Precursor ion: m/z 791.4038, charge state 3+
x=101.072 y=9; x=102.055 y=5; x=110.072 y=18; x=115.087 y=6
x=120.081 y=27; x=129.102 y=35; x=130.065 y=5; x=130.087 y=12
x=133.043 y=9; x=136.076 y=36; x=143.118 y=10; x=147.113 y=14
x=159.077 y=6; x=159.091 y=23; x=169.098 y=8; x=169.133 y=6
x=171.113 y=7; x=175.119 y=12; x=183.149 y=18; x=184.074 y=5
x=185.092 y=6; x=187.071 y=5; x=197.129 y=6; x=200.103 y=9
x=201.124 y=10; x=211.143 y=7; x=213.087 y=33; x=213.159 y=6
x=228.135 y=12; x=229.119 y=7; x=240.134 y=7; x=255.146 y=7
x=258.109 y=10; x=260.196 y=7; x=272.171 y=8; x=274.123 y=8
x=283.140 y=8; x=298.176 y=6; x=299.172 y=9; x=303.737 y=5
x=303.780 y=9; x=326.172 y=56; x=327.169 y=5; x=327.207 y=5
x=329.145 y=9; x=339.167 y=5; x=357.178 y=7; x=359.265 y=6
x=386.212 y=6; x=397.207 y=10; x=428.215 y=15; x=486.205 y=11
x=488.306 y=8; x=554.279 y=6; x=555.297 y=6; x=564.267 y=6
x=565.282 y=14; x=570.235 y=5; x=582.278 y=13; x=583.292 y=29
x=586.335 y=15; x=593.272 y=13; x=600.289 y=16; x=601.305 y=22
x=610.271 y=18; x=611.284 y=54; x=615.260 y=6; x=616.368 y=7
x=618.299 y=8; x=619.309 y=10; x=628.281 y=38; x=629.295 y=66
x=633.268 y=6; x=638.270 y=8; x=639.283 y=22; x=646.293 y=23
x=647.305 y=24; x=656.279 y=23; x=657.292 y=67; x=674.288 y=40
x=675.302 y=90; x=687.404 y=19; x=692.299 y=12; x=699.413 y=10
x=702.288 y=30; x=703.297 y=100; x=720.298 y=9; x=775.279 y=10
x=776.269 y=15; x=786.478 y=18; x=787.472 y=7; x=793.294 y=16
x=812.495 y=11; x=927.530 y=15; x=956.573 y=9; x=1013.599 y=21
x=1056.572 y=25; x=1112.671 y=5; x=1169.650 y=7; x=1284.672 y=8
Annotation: y_1 (147.11), y_2 (260.20), y_3 (359.27), y_4 (488.31), y_5 (616.37), y_6 (687.40), y_7 (786.48), y_9 (956.57), y_10 (1013.60), y_11 (1112.67), b_2 (274.12), b_6 (633.27), b_7 (793.29), y_1-H2O (129.10), y_1-NH3 (130.09), b_6-H2O (615.26), b_7-H2O (775.28), b_7-NH3 (776.27), immonium Q (101.07), immonium E (102.06), immonium C(cam) (133.04)
Proposed sequence: IC[Carbamidomethyl]SGNTC[Carbamidomethyl]PLDAAVGGIVAQEVLK (0.90)
Modified residues: carbamidomethylation on C2 and carbamidomethylation on C7 | Elemental formula: C100H170N28O34S2 | Precursor mass error: +0.8 ppm | Bond coverage: 13 of 22 | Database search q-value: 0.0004 | Source protein: E1 ubiquitin-activating enzyme (Uba1, Q8T0L3) | Precursor neutral mass: 2371.190 Da | Residues whose order the peaks leave open: I1-C2, S3-T6, P8-A12, G15-I16

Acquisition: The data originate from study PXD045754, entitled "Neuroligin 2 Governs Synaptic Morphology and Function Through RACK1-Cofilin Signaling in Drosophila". This sample is of Drosophila melanogaster origin. The sample: extract: affinity pull-down. Digest: trypsin. The measurements used Q Exactive as the mass spectrometer and HCD for fragmentation.